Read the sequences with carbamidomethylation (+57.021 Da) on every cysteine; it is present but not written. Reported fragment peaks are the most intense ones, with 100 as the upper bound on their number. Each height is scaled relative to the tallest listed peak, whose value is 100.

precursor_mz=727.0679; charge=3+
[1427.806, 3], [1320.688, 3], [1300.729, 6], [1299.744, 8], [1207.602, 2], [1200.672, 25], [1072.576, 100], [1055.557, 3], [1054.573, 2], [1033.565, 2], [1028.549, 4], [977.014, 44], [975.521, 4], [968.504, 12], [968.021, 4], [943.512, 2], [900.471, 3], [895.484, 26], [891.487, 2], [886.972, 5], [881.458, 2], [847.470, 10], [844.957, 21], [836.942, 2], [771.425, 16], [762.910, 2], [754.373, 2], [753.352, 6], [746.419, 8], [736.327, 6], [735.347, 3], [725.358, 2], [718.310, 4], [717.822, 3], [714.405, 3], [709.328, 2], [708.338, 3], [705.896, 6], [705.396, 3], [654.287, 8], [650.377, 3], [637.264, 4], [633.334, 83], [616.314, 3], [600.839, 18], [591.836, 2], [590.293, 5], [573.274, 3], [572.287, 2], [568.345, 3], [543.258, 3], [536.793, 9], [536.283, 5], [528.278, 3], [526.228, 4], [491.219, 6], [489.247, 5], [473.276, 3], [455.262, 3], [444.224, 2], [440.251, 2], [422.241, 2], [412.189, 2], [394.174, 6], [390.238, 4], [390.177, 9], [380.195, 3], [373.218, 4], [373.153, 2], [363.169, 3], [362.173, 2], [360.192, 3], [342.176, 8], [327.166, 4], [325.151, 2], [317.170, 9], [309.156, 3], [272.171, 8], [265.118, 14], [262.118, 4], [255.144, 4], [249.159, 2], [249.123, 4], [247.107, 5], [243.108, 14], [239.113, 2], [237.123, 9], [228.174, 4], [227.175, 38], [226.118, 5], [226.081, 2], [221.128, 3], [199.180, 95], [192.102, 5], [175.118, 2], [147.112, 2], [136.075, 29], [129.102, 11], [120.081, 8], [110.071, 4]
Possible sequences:
1) LIYTFNQVKPQTIPYTPR - almost certain
PTMs: none; Molecular formula: C103H159N25O27; Explained intensity: 83%; Bonds covered: 17 of 17; Residues the ladder does not order: none
Annotation:
1072.576,y9
199.180,a2
633.334,y5
977.014,y16++
227.175,b2
136.075,immonium Y
895.484,y15++
1200.672,y10
844.957,y14++
600.839,y10++
771.425,y13++
265.118,internal YT
243.108,internal NQ
968.504,y16-NH3++
847.470,y7
390.177,internal FNQ
237.123,internal YT-CO
536.793,y9++
317.170,y5++
120.081,immonium F
342.176,internal NQV
1299.744,y11
746.419,y6
272.171,y2
705.896,y12-NH3++
394.174,internal YTF-H2O
247.107,internal YT-H2O
226.118,internal PQ
489.247,internal FNQV
886.972,y15-NH3++
536.283,y4
255.144,y2-NH3
390.238,b3
373.218,y3
262.118,internal FN
526.228,internal YTFN
249.123,internal TF
975.521,y8
327.166,internal PQT
616.314,y5-NH3
714.405,y12++
221.128,internal TF-CO
705.396,y12-H2O++
309.156,internal PQT-H2O
1055.557,y9-NH3
473.276,b4-H2O
650.377,y11++
455.262,internal KPQT
528.278,y9-NH3++
1427.806,y12
440.251,internal PQTI
362.173,internal PYT
175.118,y1
1054.573,y9-H2O
591.836,y10-H2O++
412.189,internal YTF
1033.565,y17++
762.910,y13-NH3++

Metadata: Sample details: run type: standard. Ion dissociation was performed by HCD. The sample consists of synthetic peptides.